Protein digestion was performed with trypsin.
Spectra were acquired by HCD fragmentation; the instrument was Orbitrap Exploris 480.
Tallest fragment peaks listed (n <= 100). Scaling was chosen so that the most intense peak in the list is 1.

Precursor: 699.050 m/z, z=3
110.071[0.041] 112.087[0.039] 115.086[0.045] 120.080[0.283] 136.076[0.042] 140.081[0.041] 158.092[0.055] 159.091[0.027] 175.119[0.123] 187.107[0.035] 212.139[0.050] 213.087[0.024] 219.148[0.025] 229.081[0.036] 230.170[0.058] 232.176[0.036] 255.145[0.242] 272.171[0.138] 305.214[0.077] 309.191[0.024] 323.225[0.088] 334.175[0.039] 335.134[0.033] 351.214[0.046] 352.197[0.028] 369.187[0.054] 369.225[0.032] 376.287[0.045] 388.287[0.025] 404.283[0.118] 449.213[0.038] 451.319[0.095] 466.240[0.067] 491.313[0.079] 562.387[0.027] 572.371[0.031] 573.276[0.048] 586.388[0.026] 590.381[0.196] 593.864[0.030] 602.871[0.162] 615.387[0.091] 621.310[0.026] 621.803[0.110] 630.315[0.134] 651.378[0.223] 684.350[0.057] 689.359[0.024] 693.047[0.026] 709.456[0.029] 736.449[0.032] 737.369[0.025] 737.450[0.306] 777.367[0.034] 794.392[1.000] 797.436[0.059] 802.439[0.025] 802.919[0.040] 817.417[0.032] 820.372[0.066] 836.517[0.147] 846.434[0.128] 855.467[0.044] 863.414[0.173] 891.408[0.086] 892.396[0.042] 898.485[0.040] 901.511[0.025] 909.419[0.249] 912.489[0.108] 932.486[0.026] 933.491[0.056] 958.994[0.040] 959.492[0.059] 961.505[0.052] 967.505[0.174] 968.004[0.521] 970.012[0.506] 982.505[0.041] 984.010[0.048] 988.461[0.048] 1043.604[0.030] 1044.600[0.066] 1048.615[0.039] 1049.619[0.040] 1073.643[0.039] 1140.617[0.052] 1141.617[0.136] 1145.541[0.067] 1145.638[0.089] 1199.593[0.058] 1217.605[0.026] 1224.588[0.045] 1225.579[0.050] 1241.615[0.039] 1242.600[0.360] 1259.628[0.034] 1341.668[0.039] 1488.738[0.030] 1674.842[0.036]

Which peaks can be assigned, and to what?
112.087  R-NH3 immonium
120.080  F immonium
158.092  y1-NH3+
175.119  y1+
187.107  int SV
255.145  y2-NH3+
272.171  y2+
305.214  cleaved tag
334.175  int SVF
351.214  int PPR
369.187  y6++
376.287  a1+
404.283  b1+
466.240  int PPRD
491.313  b2+
562.387  a3+
572.371  b3-H2O+
573.276  y5-NH3+
590.381  b3+
593.864  b8++
621.310  y11-H2O++
621.803  y11-NH3++
630.315  y11++
651.378  b9++
693.047  p-H2O+++
709.456  a4+
737.369  y6+
737.450  b4+
777.367  y7-NH3+
794.392  y7+
802.919  y14++
836.517  b5+
846.434  y15++
855.467  b13++
891.408  y8-H2O+
892.396  y8-NH3+
909.419  y8+
912.489  b14++
1145.541  y10-NH3+
1241.615  y11-H2O+
1242.600  y11-NH3+
1259.628  y11+
1341.668  y12-NH3+
1488.738  y13-NH3+
1674.842  y15-NH3+

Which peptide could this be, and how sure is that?
[TMTpro]-VSVFVPPRDGFFGNPR [99%]

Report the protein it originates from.
Immunoglobulin heavy constant mu (IGHM, P01871), residues 113 to 128 (shared; other genes: 1).

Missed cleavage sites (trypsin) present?
1 found, after R8.